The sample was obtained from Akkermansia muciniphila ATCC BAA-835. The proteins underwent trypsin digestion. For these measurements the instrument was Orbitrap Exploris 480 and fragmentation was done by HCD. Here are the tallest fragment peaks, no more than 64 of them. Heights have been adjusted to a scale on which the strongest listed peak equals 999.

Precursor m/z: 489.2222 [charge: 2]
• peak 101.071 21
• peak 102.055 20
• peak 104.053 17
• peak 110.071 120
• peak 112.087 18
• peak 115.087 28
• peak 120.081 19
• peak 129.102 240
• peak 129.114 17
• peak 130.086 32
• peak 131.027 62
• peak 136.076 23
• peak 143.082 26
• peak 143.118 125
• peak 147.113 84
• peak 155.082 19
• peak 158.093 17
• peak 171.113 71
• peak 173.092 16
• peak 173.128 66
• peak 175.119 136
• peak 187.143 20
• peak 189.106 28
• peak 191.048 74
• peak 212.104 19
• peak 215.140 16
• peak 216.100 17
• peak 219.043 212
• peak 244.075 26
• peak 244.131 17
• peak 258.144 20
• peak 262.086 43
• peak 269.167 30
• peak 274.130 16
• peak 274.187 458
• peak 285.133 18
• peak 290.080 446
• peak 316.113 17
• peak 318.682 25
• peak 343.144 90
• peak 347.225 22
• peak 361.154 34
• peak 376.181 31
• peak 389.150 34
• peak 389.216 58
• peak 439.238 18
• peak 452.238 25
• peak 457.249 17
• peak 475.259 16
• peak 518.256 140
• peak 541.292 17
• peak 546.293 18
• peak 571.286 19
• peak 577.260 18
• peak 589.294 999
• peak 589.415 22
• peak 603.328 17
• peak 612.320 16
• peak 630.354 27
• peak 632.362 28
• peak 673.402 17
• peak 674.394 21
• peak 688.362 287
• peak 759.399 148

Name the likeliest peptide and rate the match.
CDAVAEDVR
Conf.: secure

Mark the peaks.
Imm-E: 102.055
Imm-R-NH3: 112.087
Imm-R: 129.114
internal AV-CO: 143.118
y1-NH3: 158.093
internal AV: 171.113
y1: 175.119
a2: 191.048
b2: 219.043
a3: 262.086
y2: 274.187
b3: 290.080
internal AED: 316.113
a4: 361.154
b4: 389.150
y3: 389.216
y4: 518.256
y5-H2O: 571.286
y5: 589.294
y6: 688.362
y7: 759.399

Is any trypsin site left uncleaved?
Zero.

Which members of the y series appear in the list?
y1, y2, y3, y4, y5, y6 and y7.

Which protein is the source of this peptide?
Saccharopine dehydrogenase (Amuc_0148, B2ULU8), residues 40 to 48.